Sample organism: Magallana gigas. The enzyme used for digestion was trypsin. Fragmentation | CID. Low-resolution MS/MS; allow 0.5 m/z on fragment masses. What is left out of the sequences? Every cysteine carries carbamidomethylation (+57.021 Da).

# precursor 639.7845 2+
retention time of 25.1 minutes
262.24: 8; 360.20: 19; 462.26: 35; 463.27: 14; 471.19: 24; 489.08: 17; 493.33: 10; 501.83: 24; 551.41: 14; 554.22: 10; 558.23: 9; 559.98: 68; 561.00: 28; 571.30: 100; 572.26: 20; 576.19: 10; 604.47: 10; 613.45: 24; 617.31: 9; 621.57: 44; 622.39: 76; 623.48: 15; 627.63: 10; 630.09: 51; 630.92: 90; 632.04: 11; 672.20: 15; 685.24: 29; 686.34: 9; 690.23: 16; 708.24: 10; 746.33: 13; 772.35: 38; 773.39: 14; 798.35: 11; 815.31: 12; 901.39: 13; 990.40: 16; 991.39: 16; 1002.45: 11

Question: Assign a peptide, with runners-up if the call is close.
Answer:
  EFTESNPNGQR	0.90

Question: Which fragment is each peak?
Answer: 360.20 y3 | 489.08 b4-H2O | 501.83 y9^2 | 554.22 y5-NH3 | 571.30 y5 | 572.26 y5 M+1 | 576.19 b5-H2O | 630.92 precursor-H2O^2 | 685.24 y6 | 686.34 y6 M+1 | 690.23 b6-H2O | 708.24 b6 | 772.35 y7 | 773.39 y7 M+1 | 901.39 y8 or b8-H2O | 1002.45 y9

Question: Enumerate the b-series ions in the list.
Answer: b6.

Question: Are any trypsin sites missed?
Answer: Missed cleavages: none.

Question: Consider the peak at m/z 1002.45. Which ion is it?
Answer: The ion observed at m/z 1002.45 is y9. It represents the last 9 residues (TESNPNGQR), charge 1+.